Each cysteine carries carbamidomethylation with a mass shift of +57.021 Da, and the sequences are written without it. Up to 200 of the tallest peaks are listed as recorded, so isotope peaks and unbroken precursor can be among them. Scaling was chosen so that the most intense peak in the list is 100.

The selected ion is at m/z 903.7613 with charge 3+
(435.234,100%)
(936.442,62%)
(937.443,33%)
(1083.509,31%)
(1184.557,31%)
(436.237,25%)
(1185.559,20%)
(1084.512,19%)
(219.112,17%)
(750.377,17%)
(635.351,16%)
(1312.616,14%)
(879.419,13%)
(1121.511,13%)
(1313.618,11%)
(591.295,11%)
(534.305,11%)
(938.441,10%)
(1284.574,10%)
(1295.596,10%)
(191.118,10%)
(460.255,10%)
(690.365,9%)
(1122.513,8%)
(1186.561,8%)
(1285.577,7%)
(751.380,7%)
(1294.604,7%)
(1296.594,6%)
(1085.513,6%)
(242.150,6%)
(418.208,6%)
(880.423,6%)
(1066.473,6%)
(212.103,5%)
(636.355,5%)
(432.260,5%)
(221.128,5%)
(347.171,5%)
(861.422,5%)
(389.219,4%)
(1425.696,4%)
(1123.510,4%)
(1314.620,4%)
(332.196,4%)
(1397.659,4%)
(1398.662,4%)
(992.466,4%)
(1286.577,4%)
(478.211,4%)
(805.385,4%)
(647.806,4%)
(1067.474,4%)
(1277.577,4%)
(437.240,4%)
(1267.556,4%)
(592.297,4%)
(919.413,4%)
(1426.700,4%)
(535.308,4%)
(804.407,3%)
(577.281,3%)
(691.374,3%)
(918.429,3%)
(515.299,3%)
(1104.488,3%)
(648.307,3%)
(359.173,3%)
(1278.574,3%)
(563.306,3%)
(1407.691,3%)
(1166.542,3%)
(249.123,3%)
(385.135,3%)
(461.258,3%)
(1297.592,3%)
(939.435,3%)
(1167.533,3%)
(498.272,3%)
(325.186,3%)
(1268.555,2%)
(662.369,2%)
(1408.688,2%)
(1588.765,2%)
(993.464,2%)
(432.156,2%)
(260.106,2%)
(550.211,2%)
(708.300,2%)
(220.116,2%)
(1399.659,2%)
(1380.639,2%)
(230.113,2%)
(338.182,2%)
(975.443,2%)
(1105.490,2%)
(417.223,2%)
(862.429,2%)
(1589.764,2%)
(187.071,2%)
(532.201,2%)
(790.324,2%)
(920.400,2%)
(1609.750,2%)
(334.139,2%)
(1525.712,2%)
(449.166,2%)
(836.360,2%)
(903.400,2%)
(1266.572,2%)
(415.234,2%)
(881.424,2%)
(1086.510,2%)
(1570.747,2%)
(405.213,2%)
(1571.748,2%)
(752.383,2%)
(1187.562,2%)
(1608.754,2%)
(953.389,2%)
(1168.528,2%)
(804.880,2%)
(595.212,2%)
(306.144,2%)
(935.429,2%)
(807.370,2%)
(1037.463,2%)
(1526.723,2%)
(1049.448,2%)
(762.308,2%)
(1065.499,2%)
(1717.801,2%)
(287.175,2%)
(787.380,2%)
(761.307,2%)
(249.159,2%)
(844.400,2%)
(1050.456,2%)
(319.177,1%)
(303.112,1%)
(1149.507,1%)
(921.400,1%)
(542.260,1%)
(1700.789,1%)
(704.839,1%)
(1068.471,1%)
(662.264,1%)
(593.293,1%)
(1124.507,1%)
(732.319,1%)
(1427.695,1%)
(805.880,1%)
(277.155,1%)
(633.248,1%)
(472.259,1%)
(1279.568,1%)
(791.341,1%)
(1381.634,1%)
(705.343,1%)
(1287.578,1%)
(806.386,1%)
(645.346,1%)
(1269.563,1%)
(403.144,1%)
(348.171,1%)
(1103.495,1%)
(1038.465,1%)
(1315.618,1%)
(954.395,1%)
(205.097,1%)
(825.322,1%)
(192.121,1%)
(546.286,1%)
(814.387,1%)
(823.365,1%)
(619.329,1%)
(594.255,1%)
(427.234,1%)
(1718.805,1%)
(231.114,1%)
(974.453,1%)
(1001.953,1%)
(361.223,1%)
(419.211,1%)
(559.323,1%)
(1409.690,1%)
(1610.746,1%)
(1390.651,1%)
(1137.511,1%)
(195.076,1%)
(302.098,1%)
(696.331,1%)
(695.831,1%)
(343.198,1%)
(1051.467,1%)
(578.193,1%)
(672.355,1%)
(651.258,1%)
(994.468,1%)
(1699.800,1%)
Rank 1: AFIGAMVNGMEYLQTFGEDTVPYR
Estimated probability: 99%
Modifications: none; Chemical formula: C122H181N29O37S2; Error: +0.2 ppm; Intensity explained: 88%; Bonds covered: 21 of 23; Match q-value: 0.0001; Taxon: Synechocystis sp.; Measured neutral mass: 2708.262 Da; Residues whose order the peaks leave open: A1-F2, Y23-R24
Marked peaks: y3 435.234, y8 936.442, y8 M+1 937.443, y9 1083.509, y10 1184.557, y3 M+1 436.237, y10 M+1 1185.559, y9 M+1 1084.512, b2 219.112, y6 750.377, y5 635.351, y11 1312.616, y7 879.419, b11 1121.511, y11 M+1 1313.618, b6 591.295, y4 534.305, y8 M+2 938.441, b12 1284.574, y11-NH3 1295.596, a2 191.118, b5 460.255, b7 690.365, b11 M+1 1122.513, y10 M+2 1186.561, b12 M+1 1285.577, y6 M+1 751.380, y11-H2O 1294.604, y11-NH3 M+1 1296.594, y9 M+2 1085.513, internal-LQ 242.150, y3-NH3 418.208, y7 M+1 880.423, y9-NH3 1066.473, internal-QT-H2O 212.103, y5 M+1 636.355, a5 432.260, internal-TF-CO 221.128, b9 861.422, b4 389.219, y12 1425.696, b11 M+2 1123.510, y11 M+2 1314.620, b3 332.196, b13 1397.659, b13 M+1 1398.662, b10 992.466, b12 M+2 1286.577, y11-H2O++ 647.806, y9-NH3 M+1 1067.474, y3 M+2 437.240, b12-NH3 1267.556, b6 M+1 592.297, y8-NH3 919.413, y12 M+1 1426.700, y4 M+1 535.308, b8 804.407, b7 M+1 691.374, y8-H2O 918.429, b11-NH3 1104.488, y11-H2O++ M+1 648.307, internal-GAMV 359.173, y12-H2O 1407.691, y10-H2O 1166.542, internal-TF 249.123, b5 M+1 461.258, y11-NH3 M+2 1297.592, internal-LQT-H2O 325.186, b12-NH3 M+1 1268.555, a7 662.369, y12-H2O M+1 1408.688, y13 1588.765, b10 M+1 993.464, internal-NGME 432.156, internal-GAM 260.106, b2 M+1 220.116, b13 M+2 1399.659, b13-NH3 1380.639, internal-QT 230.113, y2 338.182, b10-NH3 975.443, b11-NH3 M+1 1105.490, y3-H2O 417.223, b9 M+1 862.429, y13 M+1 1589.764, internal-GE 187.071, b15-NH3 1609.750, internal-FGE 334.139, b14 1525.712, internal-FGED 449.166, b12-H2O 1266.572, y7 M+2 881.424, y9 M+3 1086.510, y13-H2O 1570.747, internal-YLQ 405.213, y13-H2O M+1 1571.748, y6 M+2 752.383, y10 M+3 1187.562, b15-H2O 1608.754, internal-TFG 306.144, b14 M+1 1526.723, y9-H2O 1065.499, y14 1717.801, b8-NH3 787.380, internal-YL-CO 249.159, b9-NH3 844.400, internal-NGM 303.112, y9++ 542.260, y14-NH3 1700.789, y12-NH3++ 704.839, y9-NH3 M+2 1068.471, b11 M+3 1124.507, y12 M+2 1427.695, internal-YL 277.155, b13-NH3 M+1 1381.634, y12-NH3++ M+1 705.343, b12 M+3 1287.578, b12-NH3 M+2 1269.563, internal-GEDT 403.144, b11-H2O 1103.495, y11 M+3 1315.618, internal-FG 205.097, a2 M+1 192.121, y14 M+1 1718.805, internal-MV 231.114, b10-H2O 974.453, y17-NH3++ 1001.953, a4 361.223, y3-NH3 M+1 419.211, y12-H2O M+2 1409.690, b15-NH3 M+1 1610.746, internal-GED 302.098, internal-LQT 343.198, b7-H2O 672.355, b10 M+2 994.468, y14-H2O 1699.800

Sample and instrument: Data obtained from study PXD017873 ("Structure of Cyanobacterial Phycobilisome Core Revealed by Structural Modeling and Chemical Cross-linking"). Biological source: Synechocystis sp. PCC 6803 substr. GT-S. The study aims to model the structure of the cyanobacterial phycobilisome core and its coupling to the photosystems. Isolated phycobilisome core preparations were cross-linked with an isotope-coded cross-linker, and the cross-links were identified by mass spectrometry. The cross-link restraints were combined with homology modeling. Phycobilisome core was cross-linked with BS3-H12/D12 (10-, 50- or 100-fold excess), quenched with Tris, desalted and acetone precipitated. It was reduced with TCEP, alkylated with iodoacetamide and digested with Lys-C and trypsin, then analysed by LC-MS/MS on a Q Exactive HF. Protease for the digest: trypsin. Spectra were acquired on Q Exactive HF.